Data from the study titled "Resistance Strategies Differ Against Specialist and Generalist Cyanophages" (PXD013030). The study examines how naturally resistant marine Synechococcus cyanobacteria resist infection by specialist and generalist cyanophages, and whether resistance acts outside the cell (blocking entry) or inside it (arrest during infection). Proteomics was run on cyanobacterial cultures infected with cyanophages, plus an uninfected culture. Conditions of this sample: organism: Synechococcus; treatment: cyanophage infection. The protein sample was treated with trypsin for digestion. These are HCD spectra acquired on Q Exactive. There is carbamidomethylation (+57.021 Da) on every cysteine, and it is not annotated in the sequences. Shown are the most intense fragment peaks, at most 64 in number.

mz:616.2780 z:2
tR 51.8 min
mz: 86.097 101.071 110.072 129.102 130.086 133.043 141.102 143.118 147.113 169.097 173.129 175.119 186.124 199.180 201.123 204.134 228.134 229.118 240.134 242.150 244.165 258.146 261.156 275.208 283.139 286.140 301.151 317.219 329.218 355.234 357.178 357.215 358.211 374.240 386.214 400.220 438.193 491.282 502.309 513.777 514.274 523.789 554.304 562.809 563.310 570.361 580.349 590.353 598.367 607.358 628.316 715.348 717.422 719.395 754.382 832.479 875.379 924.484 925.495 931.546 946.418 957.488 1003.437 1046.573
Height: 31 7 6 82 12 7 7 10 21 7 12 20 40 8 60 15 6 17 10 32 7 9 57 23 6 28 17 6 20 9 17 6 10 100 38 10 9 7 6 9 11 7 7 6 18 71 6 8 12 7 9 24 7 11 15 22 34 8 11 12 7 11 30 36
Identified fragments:
86.097 imm(L/I)
101.071 imm(Q)
133.043 imm(C(cam))
175.119 y1+
201.123 a2+
229.118 b2+
242.150 internal LGA
258.146 a3+
286.140 b3+
357.178 b4+
386.214 y3+
438.193 y7++
514.274 y4+
628.316 y5+
715.348 y6+
875.379 y7+
946.418 y8+
1003.437 y9+
Shortlist:
1) DLGACSNQPNR 0.99
PTMs: only the fixed ones | Formula: C47H78N18O19S | Intensity explained: 33% | Bond coverage: 8 of 10 | Order not shown by the fragments: D1-L2, P9-N10
Likely interfering peptide: GKDVIEVTDKK (2+, m/z 616.35): y1+ 147.113, b2+ 186.124, y2+ 275.208, b3+ 301.151, b4+ 400.220, y4+ 491.282, y5+ 590.353, y6+ 719.395, y7+ 832.479, y8+ 931.546, b9+ 957.488, y9+ 1046.573